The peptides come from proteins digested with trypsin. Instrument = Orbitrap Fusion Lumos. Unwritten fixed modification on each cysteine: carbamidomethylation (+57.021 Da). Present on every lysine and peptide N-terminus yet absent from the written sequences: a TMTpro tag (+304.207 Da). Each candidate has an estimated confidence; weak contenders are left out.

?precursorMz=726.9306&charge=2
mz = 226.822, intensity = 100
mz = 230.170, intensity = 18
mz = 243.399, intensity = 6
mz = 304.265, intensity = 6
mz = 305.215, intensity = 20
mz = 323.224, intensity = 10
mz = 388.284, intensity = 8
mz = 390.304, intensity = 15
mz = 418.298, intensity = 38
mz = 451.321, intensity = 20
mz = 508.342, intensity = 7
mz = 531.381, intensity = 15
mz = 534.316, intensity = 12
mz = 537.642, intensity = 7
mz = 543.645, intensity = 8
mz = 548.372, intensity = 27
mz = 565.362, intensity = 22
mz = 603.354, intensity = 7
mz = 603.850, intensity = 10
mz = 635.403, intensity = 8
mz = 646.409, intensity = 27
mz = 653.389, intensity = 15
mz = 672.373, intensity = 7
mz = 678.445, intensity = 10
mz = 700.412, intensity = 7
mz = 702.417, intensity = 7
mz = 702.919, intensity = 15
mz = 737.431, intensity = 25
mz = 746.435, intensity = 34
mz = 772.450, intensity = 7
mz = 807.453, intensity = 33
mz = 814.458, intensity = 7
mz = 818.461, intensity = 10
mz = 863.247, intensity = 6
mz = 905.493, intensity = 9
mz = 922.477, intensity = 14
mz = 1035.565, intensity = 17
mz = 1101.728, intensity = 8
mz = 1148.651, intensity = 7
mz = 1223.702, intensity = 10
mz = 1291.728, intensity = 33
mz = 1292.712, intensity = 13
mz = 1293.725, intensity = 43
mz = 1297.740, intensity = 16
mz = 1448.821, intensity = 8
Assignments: 451.321 -> y1 +K; 548.372 -> y2 +P; 635.403 -> y3 +S; 807.453 -> y5 +GS[Formyl]; 922.477 -> y6 +D; 1035.565 -> y7 +L; 418.298 -> b1 +L; 531.381 -> b2 +L; 646.409 -> b3 +D; 818.461 -> b5 +GS[Formyl]; 905.493 -> b6 +S; 390.304 -> a1; 305.215 -> whole tag
Possible sequences:
  LLDGS[Formyl]SPK 85%
Molecular formula: C52[13C]14H111N11[15N]4O20
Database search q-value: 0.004
Order not shown by the fragments: G4-S5